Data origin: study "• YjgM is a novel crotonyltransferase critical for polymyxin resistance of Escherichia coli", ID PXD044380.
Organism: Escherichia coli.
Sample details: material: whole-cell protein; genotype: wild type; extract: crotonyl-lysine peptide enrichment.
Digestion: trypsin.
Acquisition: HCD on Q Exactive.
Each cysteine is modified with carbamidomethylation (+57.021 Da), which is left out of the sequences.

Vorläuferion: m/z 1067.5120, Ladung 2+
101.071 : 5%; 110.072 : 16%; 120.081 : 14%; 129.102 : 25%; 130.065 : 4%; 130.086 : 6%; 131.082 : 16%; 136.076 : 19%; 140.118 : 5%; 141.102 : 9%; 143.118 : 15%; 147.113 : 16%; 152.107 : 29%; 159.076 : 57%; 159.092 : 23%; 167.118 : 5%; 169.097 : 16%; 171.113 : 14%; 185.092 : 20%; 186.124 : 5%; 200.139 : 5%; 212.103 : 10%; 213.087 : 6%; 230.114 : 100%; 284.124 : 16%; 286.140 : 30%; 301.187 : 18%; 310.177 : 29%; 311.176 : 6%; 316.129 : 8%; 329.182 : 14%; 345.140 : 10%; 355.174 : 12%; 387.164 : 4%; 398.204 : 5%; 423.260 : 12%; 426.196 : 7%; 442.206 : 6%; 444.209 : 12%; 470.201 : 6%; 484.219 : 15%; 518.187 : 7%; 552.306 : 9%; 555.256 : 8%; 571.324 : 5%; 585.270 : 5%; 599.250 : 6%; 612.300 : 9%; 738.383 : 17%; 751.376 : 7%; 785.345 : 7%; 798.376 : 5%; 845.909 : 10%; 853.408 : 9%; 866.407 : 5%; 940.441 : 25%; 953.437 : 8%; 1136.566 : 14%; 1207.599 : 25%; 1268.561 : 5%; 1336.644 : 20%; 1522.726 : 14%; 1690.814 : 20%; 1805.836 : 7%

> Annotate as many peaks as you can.
147.113 y1 +K, 310.177 y2 +Y, 423.260 y3 +I, 552.306 y4 +E, 738.383 y5 +W, 853.408 y6 +D, 940.441 y7 +S, 1136.566 y8 +K[Crotonyl], 1207.599 y9 +A, 1336.644 y10 +E, 1522.726 y11 +W, 1690.814 y13 +PA, 845.909 y13 2+, 1805.836 y14 +D, 159.076 b2 +SA, 230.114 b3 +A, 329.182 b4 +V, 444.209 b5 +D, 612.300 b7 +PA, 798.376 b8 +W, 129.102 y1-H2O, 130.086 y1-NH3, 212.103 b3-H2O, 426.196 b5-H2O, 131.082 a2, 301.187 a4, 141.102 internal PA-CO, 143.118 internal AV-CO, 169.097 internal PA, 171.113 internal AV, 185.092 internal DP-CO, 213.087 internal DP, 284.124 internal DPA, 286.140 internal AVD, 316.129 internal WE, 355.174 internal PAW, 387.164 internal AWE, 470.201 internal DPAW, 484.219 internal PAWE, 518.187 internal SDWE, 555.256 internal PAWEA, 585.270 internal K[Crotonyl]SDW, 751.376 internal PAWEAK[Crotonyl], 136.076 imm. Y, 159.092 imm. W

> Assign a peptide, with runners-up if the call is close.
* SAAVDPAWEAK[Crotonyl]SDWEIYK [90%]

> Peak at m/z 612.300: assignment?
The peak at m/z 612.300 comes from b7, that is, the first 7 residues (SAAVDPA), charge 1+.

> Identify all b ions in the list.
b2, b3, b4, b5, b7 and b8.

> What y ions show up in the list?
y1, y2, y3, y4, y5, y6, y7, y8, y9, y10, y11, y13 and y14.

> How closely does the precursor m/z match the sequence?
m/z (calc) = 1067.5100; error = +1.9 ppm.